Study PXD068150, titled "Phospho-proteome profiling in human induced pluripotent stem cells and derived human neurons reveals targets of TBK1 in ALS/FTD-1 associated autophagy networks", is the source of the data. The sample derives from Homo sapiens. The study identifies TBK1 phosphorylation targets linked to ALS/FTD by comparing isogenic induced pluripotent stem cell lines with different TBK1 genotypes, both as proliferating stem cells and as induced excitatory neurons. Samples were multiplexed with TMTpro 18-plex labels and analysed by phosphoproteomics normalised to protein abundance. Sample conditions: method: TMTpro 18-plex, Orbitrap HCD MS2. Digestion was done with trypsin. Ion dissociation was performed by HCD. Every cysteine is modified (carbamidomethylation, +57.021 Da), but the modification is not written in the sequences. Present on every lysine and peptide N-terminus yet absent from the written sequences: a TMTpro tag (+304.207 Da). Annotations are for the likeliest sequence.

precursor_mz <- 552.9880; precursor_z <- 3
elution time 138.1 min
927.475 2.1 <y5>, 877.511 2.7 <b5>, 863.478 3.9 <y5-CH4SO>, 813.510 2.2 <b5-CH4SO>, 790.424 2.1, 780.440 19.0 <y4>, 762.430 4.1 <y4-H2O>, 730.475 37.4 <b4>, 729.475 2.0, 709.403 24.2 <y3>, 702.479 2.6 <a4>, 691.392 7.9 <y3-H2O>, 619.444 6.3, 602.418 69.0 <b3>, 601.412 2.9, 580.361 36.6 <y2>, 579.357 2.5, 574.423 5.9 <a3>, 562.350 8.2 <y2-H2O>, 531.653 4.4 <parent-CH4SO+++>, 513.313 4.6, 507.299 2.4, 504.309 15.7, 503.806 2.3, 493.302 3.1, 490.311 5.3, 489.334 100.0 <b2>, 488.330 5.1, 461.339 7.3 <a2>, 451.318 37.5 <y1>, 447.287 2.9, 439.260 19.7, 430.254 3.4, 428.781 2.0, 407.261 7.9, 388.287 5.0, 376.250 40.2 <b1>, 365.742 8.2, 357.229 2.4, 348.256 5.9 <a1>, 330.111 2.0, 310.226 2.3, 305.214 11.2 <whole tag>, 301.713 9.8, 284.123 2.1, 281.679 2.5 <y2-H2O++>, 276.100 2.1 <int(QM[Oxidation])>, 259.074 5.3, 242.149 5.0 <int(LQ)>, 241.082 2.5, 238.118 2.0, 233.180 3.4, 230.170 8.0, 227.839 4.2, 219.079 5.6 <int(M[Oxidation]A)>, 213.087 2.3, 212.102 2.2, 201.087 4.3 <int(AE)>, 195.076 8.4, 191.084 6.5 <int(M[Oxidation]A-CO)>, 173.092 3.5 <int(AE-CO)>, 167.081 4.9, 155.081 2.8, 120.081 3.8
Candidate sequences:
  ALLQM[Oxidation]AEEK (0.99)
Molecular formula: C60[13C]14H127N13[15N]4O22S | Precursor error: +0.5 ppm | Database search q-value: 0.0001 | Source protein: Gamma-taxilin (TXLNG, Q9NUQ3) | Protein positions: 409-417 | Measured neutral mass: 1655.942 Da | Order taken from the database: none